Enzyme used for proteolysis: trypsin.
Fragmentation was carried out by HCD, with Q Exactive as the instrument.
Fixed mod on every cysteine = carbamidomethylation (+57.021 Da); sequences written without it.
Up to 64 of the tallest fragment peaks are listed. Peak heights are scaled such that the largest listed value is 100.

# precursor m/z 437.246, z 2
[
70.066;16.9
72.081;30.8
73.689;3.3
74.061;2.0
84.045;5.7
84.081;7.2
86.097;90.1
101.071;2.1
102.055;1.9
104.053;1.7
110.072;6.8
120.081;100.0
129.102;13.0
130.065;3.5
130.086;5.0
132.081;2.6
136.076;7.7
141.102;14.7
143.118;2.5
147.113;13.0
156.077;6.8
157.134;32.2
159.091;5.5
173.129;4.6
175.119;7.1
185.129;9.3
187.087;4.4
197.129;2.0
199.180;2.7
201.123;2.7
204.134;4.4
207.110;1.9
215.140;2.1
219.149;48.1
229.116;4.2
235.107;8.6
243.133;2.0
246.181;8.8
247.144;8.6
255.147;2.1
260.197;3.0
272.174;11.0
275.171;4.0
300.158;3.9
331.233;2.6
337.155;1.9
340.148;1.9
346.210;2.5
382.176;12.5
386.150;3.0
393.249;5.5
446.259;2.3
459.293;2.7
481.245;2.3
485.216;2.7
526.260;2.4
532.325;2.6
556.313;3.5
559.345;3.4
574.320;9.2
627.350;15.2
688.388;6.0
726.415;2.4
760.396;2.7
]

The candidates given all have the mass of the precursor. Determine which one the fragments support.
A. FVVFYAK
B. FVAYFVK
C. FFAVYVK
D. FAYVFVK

FVAYFVK, labeled B. Compare the matched b and y ions: 5 for A, 8 for B, 3 for C and 6 for D.

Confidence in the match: 0.99
Peak labels: 72.081: V immonium; 84.081: K-NH3 immonium; 120.081: F immonium; 129.102: y1-H2O; 130.086: y1-NH3; 136.076: Y immonium; 147.113: y1; 219.149: a2; 235.107: AY internal; 246.181: y2; 247.144: b2; 382.176: AYF internal; 393.249: y3; 481.245: b4; 556.313: y4; 627.350: y5; 726.415: y6
Likely interfering peptide: ALELDALK/2 at m/z 436.76, with 185.129: b2; 260.197: y2; 331.233: y3; 446.259: y4; 559.345: y5; 688.388: y6